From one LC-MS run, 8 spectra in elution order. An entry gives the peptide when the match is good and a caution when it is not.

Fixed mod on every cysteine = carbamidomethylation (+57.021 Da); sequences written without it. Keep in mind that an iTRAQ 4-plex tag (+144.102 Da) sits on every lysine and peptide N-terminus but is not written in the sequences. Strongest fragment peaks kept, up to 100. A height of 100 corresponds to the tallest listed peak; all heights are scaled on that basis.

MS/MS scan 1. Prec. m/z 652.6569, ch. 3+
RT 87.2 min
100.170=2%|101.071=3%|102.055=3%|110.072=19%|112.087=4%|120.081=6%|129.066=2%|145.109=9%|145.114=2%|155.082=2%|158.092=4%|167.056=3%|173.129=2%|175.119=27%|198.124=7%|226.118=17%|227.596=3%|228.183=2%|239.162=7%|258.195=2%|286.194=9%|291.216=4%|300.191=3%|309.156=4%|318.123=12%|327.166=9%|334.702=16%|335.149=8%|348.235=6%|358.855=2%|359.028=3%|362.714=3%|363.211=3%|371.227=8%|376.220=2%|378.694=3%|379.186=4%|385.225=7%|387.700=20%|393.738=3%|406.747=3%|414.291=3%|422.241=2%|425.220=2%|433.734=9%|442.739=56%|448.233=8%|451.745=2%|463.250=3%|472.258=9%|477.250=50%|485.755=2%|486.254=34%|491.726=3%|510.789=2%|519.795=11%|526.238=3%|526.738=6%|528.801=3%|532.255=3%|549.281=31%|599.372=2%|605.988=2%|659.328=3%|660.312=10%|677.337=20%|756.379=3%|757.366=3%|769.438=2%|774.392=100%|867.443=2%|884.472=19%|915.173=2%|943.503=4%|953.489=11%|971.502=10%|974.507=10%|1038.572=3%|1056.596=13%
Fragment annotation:
  175.12 y1
  335.15 y2
  448.23 y3
  549.28 y4
  677.34 y5
  774.39 y6
  387.70 y6 2+
  974.51 y8
  258.20 b1
  414.29 b2
  599.37 b4
  300.19 b4 2+
  491.73 b7 2+
  158.09 y1-NH3
  318.12 y2-NH3
  532.26 y4-NH3
  659.33 y5-H2O
  660.31 y5-NH3
  756.38 y6-H2O
  757.37 y6-NH3
  378.69 y6-H2O 2+
  379.19 y6-NH3 2+
  334.70 b5-H3PO4 2+
  769.44 b6-H3PO4
  385.23 b6-H3PO4 2+
  884.47 b7-H3PO4
  442.74 b7-H3PO4 2+
  971.50 b8-H3PO4
  486.25 b8-H3PO4 2+
  526.24 b8-H2O 2+
  198.12 PQ-CO internal
  226.12 PQ internal
  309.16 PQT-H2O internal
  327.17 PQT internal
  101.07 immonium Q
  112.09 immonium R-NH3
  145.11 cleaved tag
Possible identities:
* LRGQS[+79.9663]TDSLPQTICR | 95%
* LRGQST[+79.9663]DSLPQTICR | 5%
Same sequence; the site is what is uncertain.
Modified residues: phosphorylation on S5; Calculated monoisotopic mass: 1954.9418 Da; Precursor mass error: +3.6 ppm; Intensity explained: 67%; Cleavages seen: 10 of 14; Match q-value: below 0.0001

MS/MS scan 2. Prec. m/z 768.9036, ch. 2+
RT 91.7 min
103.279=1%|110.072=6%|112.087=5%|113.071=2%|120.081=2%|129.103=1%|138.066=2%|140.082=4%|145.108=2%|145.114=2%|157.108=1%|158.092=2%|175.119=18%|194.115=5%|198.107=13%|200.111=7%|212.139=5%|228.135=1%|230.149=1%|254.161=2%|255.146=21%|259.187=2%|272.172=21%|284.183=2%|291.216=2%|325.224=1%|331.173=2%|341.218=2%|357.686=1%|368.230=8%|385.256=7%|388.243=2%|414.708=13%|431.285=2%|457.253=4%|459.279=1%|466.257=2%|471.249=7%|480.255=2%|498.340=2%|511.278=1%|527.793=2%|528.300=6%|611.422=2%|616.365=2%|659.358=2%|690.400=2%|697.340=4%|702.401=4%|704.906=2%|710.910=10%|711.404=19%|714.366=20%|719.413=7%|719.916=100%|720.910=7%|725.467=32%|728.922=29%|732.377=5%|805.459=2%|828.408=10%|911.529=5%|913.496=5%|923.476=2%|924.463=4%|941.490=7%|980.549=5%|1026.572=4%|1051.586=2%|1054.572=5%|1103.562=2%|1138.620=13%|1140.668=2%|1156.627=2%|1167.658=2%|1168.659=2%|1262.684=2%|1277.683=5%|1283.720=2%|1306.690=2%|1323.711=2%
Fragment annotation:
  175.12 y1
  272.17 y2
  385.26 y3
  498.34 y4
  611.42 y5
  725.47 y6
  911.53 y8
  388.24 b2
  459.28 b3
  157.11 y1-H2O
  158.09 y1-NH3
  254.16 y2-H2O
  255.15 y2-NH3
  368.23 y3-NH3
  980.55 y9-H3PO4
  1051.59 y10-H3PO4
  1138.62 y11-H3PO4
  528.30 b4-H3PO4
  714.37 b6-H3PO4
  357.69 b6-H3PO4 2+
  828.41 b7-H3PO4
  414.71 b7-H3PO4 2+
  941.49 b8-H3PO4
  471.25 b8-H3PO4 2+
  1054.57 b9-H3PO4
  527.79 b9-H3PO4 2+
  1167.66 b10-H3PO4
  431.29 a3
  719.92 p-H3PO4 2+
  228.14 NL internal
  341.22 NLI internal
  112.09 immonium R-NH3
  145.11 cleaved tag
  1168.66 b10-H3PO4 13C
Possible identities:
* RSAS[+79.9663]ADNLILPR | 99%
Modified residues: phosphorylation on S4; Calculated monoisotopic mass: 1535.7943 Da; Precursor mass error: -1.1 ppm; Intensity explained: 63%; Cleavages seen: 9 of 11; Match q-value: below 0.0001

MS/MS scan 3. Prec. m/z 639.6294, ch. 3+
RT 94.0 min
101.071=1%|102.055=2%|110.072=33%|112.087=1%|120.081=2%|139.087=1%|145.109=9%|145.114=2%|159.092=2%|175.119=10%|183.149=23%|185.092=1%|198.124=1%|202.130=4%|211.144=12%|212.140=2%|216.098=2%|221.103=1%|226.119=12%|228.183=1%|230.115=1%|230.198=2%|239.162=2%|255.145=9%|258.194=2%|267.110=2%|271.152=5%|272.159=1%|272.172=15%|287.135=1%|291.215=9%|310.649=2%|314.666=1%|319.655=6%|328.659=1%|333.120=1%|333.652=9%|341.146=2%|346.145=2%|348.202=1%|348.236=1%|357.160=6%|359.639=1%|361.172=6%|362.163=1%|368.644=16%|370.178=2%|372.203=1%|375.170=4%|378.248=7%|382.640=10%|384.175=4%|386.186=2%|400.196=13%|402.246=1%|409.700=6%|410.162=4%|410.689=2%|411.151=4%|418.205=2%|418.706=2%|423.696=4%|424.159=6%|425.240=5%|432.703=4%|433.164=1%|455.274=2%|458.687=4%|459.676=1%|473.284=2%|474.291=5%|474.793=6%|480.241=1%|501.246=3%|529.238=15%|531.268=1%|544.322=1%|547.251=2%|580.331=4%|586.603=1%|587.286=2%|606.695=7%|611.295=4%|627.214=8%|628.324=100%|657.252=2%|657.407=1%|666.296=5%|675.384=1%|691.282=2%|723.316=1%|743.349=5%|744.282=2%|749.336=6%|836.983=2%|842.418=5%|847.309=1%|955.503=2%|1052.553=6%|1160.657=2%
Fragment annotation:
  175.12 y1
  272.17 y2
  531.27 y4
  628.32 y5
  314.67 y5 2+
  743.35 y6
  842.42 y7
  955.50 y8
  1052.55 y9
  202.13 b1
  627.21 b4
  382.64 b5 2+
  433.16 b6 2+
  255.15 y2-NH3
  386.19 y3-NH3
  611.30 y5-NH3
  271.15 b2-H3PO4
  400.20 b3-H3PO4
  529.24 b4-H3PO4
  666.30 b5-H3PO4
  333.65 b5-H3PO4 2+
  847.31 b6-H2O
  384.18 b6-H3PO4 2+
  424.16 b6-H2O 2+
  432.70 b7-H3PO4 2+
  183.15 PL-CO internal
  198.12 PQ-CO internal
  211.14 PL internal
  226.12 PQ internal
  267.11 EH internal
  341.15 DPQ internal
  357.16 PQM internal
  425.24 PLVD internal
  101.07 immonium Q
  102.06 immonium E
  110.07 immonium H
  112.09 immonium R-NH3
  145.11 cleaved tag
Possible identities:
* GS[+79.9663]EEHTPLVDPQMPR | 99%
Modified residues: phosphorylation on S2; Calculated monoisotopic mass: 1915.8621 Da; Precursor mass error: +2.2 ppm; Intensity explained: 67%; Cleavages seen: 11 of 14; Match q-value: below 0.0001

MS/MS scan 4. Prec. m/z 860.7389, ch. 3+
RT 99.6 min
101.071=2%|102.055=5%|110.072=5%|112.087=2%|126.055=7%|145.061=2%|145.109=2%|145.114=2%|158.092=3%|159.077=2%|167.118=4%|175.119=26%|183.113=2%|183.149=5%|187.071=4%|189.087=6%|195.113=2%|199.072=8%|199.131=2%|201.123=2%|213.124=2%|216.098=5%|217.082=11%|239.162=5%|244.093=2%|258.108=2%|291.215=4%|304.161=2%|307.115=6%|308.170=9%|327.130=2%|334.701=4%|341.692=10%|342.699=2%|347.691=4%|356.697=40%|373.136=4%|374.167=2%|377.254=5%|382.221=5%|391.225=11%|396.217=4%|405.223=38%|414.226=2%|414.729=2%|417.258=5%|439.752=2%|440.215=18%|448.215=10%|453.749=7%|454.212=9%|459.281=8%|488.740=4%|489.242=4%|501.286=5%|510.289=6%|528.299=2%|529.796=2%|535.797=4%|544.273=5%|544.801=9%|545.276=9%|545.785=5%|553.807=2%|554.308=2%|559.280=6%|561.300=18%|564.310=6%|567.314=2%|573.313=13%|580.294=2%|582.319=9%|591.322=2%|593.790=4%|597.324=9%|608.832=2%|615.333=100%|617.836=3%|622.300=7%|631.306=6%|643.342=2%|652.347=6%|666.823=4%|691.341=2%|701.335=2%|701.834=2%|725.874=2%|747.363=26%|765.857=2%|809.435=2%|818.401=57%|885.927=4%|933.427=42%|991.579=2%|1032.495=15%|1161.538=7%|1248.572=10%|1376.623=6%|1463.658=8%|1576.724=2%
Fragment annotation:
  175.12 y1
  304.16 y2
  448.22 y4
  561.30 y5
  747.36 y7
  818.40 y8
  933.43 y9
  1032.50 y10
  1161.54 y11
  1248.57 y12
  1376.62 y14
  1463.66 y15
  885.93 y18 2+
  459.28 b3
  454.21 b7 2+
  559.28 b9 2+
  631.31 b11 2+
  666.82 b12 2+
  158.09 y1-NH3
  374.17 y3-NH3
  216.10 y4-NH3 2+
  544.27 y5-NH3
  528.30 b4-H2O
  615.33 b5-H3PO4
  308.17 b5-H3PO4 2+
  356.70 b6-H3PO4 2+
  809.44 b7-H3PO4
  405.22 b7-H3PO4 2+
  453.75 b8-H3PO4 2+
  510.29 b9-H3PO4 2+
  553.81 b10-H3PO4 2+
  593.79 b10-H2O 2+
  582.32 b11-H3PO4 2+
  622.30 b11-H2O 2+
  617.84 b12-H3PO4 2+
  701.34 b13-H2O 2+
  701.83 b13-NH3 2+
  725.87 b14-H3PO4 2+
  765.86 b14-H2O 2+
  145.06 SG internal
  159.08 AS internal
  167.12 PP-CO internal
  183.11 LS-H2O internal
  187.07 DA internal
  189.09 SE-CO internal
  195.11 PP internal
  199.07 SE-H2O internal
  201.12 LS internal
  217.08 SE internal
  244.09 DAG internal
  258.11 AGE internal
  373.14 DAGE internal
  102.06 immonium E
  112.09 immonium R-NH3
  145.11 cleaved tag
  554.31 b10-H3PO4 2+ 13C
Possible identities:
* SARSS[+79.9663]PPPLSGASEVDAGELGSER | 80%
* SARS[+79.9663]SPPPLSGASEVDAGELGSER | 20%
Same sequence; the site is what is uncertain.

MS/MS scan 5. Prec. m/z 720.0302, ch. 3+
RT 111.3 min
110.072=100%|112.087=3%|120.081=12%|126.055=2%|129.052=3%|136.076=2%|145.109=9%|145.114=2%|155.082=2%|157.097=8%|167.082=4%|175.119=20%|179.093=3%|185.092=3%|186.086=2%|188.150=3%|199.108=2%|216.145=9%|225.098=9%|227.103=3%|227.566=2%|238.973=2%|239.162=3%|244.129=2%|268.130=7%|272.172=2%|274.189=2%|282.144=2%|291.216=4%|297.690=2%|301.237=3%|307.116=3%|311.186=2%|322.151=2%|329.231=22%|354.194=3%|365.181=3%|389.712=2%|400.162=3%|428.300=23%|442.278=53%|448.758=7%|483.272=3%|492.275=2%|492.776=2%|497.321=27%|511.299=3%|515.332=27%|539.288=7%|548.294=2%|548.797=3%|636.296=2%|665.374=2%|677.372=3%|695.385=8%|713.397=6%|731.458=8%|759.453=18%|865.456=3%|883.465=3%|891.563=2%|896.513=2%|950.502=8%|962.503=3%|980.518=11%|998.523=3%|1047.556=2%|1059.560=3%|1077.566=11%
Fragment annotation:
  175.12 y1
  442.28 y4
  216.15 b1
  329.23 b2
  428.30 b3
  515.33 b4
  759.45 b6
  896.51 b7
  448.76 b7 2+
  492.28 b8 2+
  511.30 y5-H3PO4
  695.39 y7-H3PO4
  883.47 y9-H3PO4
  980.52 y10-H3PO4
  1077.57 y11-H3PO4
  539.29 y11-H3PO4 2+
  497.32 b4-H2O
  483.27 b8-H2O 2+
  188.15 a1
  301.24 a2
  731.46 a6
  155.08 PG internal
  157.10 SP-CO internal
  167.08 SP-H2O internal
  185.09 SP internal
  199.11 TP internal
  225.10 HS internal
  282.14 SPP internal
  322.15 HSP internal
  110.07 immonium H
  112.09 immonium R-NH3
  120.08 immonium F
  145.11 cleaved tag
  492.78 b8 2+ 13C
Possible identities:
* AIVSPFHSPPSTPSS[+79.9663]PGIR | 35%
* AIVSPFHSPPST[+79.9663]PSSPGIR | 25%
* AIVSPFHS[+79.9663]PPSTPSSPGIR | 25%
* AIVSPFHSPPS[+79.9663]TPSSPGIR | 10%
Same sequence; the site is what is uncertain.

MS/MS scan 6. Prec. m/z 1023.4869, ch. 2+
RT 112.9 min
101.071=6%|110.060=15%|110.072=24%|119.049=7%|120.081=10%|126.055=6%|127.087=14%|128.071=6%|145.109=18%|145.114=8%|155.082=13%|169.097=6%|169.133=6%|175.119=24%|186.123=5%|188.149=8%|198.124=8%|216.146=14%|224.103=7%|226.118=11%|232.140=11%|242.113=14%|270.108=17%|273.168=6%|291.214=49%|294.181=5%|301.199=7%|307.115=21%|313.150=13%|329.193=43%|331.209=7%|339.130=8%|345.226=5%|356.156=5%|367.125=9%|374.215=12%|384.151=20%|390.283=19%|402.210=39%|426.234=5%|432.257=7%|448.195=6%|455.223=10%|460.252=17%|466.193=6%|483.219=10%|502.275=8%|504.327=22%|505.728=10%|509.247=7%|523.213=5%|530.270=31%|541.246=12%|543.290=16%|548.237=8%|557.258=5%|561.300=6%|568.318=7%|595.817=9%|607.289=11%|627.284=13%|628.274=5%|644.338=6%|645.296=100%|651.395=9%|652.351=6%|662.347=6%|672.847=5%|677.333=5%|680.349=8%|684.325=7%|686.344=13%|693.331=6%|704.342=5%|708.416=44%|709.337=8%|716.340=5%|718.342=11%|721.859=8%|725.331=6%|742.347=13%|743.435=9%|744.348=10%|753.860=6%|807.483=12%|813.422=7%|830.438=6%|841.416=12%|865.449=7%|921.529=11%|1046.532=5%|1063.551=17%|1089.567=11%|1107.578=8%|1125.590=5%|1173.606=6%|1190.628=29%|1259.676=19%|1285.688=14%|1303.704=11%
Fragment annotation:
  175.12 y1
  232.14 y2
  329.19 y3
  830.44 y8
  216.15 b1
  273.17 b2
  402.21 b3
  530.27 b4
  645.30 b5
  742.35 b6
  841.42 b7
  1107.58 y11-H3PO4
  1303.70 y13-H3PO4
  652.35 y13-H3PO4 2+
  627.28 b5-H2O
  628.27 b5-NH3
  188.15 a1
  374.22 a3
  502.28 a4
  813.42 a7
  224.10 SPG-H2O internal
  242.11 SPG internal
  294.18 PVP internal
  101.07 immonium Q
  145.11 cleaved tag
Possible identities:
* AGEQDPVPT[+79.9663]PAELTSPGR | 75%
* AGEQDPVPTPAELTS[+79.9663]PGR | 20%
Same sequence; the site is what is uncertain.

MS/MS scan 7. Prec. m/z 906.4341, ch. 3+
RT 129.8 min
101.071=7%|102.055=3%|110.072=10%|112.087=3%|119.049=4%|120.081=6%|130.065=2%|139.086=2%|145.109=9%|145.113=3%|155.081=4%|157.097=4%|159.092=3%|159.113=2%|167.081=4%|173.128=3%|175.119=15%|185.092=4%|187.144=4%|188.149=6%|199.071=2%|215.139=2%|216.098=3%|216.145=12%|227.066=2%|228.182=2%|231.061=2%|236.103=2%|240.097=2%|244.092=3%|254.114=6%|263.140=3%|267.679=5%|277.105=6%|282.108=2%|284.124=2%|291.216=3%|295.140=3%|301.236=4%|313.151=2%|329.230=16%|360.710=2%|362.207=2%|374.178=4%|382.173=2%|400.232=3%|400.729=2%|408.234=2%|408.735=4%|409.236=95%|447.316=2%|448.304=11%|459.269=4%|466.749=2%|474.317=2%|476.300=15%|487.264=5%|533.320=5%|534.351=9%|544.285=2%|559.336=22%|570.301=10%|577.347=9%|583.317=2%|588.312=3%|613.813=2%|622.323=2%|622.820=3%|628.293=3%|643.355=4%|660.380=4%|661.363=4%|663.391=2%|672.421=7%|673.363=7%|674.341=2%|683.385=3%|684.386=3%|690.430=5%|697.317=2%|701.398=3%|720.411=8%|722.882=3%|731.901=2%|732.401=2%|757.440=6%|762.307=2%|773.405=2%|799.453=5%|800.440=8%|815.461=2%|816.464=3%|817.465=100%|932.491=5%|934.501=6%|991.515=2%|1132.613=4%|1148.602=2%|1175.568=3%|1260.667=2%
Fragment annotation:
  175.12 y1
  447.32 y2
  534.35 y3
  267.68 y3 2+
  663.39 y4
  720.41 y5
  360.71 y5 2+
  817.47 y6
  409.24 y6 2+
  932.49 y7
  466.75 y7 2+
  1132.61 y9
  1260.67 y10
  722.88 y12 2+
  216.15 b1
  329.23 b2
  476.30 b3
  577.35 b4
  690.43 b5
  934.50 b7
  991.52 b8
  799.45 y6-H2O
  800.44 y6-NH3
  400.23 y6-H2O 2+
  622.32 y10-NH3 2+
  559.34 b4-H2O
  672.42 b5-H2O
  1175.57 b10-H3PO4
  301.24 a2
  448.30 a3
  155.08 PG internal
  157.10 PS-CO internal
  167.08 PS-H2O internal
  185.09 PS internal
  187.14 TL-CO internal
  215.14 TL internal
  216.10 SQ internal
  284.12 PGE internal
  295.14 PSQ-H2O internal
  313.15 PSQ internal
  362.21 LFT internal
  628.29 PSQSLD internal
  643.36 PGESK internal
  101.07 immonium Q
  102.06 immonium E
  112.09 immonium R-NH3
  120.08 immonium F
  145.11 cleaved tag
  622.82 y10-NH3 2+ 13C
Possible identities:
* ALFTLEDGDS[+79.9663]PSQSLDPGESKR | 98%
Modified residues: phosphorylation on S10; Calculated monoisotopic mass: 2716.2837 Da; Precursor mass error: -1.2 ppm; Intensity explained: 73%; Cleavages seen: 17 of 21; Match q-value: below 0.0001

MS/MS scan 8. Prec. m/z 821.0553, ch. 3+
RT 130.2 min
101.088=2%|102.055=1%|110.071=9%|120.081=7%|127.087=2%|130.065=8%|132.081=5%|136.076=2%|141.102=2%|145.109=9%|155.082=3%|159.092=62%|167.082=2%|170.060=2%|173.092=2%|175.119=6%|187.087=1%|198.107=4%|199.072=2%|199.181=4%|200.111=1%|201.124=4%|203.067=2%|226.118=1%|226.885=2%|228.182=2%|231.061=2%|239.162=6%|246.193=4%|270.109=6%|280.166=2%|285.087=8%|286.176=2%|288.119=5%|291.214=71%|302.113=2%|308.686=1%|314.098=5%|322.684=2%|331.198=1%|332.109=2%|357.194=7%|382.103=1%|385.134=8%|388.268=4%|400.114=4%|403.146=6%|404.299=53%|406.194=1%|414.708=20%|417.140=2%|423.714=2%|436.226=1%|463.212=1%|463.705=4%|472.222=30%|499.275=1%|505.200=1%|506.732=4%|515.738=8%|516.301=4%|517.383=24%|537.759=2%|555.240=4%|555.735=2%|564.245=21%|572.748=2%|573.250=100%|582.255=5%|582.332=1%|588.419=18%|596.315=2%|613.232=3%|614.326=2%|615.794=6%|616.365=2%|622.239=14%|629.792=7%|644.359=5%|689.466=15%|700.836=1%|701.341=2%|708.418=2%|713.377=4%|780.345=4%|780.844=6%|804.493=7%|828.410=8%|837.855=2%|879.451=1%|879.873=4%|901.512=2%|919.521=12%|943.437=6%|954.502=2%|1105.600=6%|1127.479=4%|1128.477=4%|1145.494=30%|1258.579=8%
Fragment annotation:
  291.21 y1
  404.30 y2
  517.38 y3
  588.42 y4
  689.47 y5
  804.49 y6
  919.52 y7
  1105.60 y8
  516.30 b4
  644.36 b5
  322.68 b5 2+
  622.24 b10 2+
  901.51 y7-H2O
  499.28 b4-NH3
  713.38 b6-H3PO4
  357.19 b6-H3PO4 2+
  828.41 b7-H3PO4
  414.71 b7-H3PO4 2+
  943.44 b8-H3PO4
  472.22 b8-H3PO4 2+
  515.74 b9-H3PO4 2+
  1145.49 b10-H3PO4
  573.25 b10-H3PO4 2+
  613.23 b10-H2O 2+
  1258.58 b11-H3PO4
  629.79 b11-H3PO4 2+
  780.35 b13-H3PO4 2+
  837.86 b14-H3PO4 2+
  616.37 a5
  155.08 TA-H2O internal
  173.09 TA internal
  203.07 DS internal
  231.06 DD internal
  270.11 DTA-H2O internal
  286.18 TAL internal
  288.12 DTA internal
  302.11 WD internal
  314.10 DDT-H2O internal
  332.11 DDT internal
  403.15 DDTA internal
  417.14 WDD internal
  159.09 immonium W
  145.11 cleaved tag
  780.84 b13-H3PO4 2+ 13C
Possible identities:
* RGTGQS[+79.9663]DDSDIWDDTALIK | 99%
Modified residues: phosphorylation on S6; Calculated monoisotopic mass: 2460.1413 Da; Precursor mass error: +1.1 ppm; Intensity explained: 75%; Cleavages seen: 11 of 18

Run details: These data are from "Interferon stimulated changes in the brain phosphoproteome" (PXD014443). The biological source of the sample is Mus musculus. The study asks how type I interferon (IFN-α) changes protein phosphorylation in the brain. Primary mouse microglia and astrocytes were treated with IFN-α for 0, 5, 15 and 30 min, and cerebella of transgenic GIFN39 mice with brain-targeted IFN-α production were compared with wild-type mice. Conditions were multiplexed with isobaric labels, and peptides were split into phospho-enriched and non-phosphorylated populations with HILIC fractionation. Recorded for this sample: material: primary astrocytes; extract: singly phosphorylated peptides; fraction: 2. Enzymatic digestion was performed using trypsin. Note that the instrument was Q Exactive.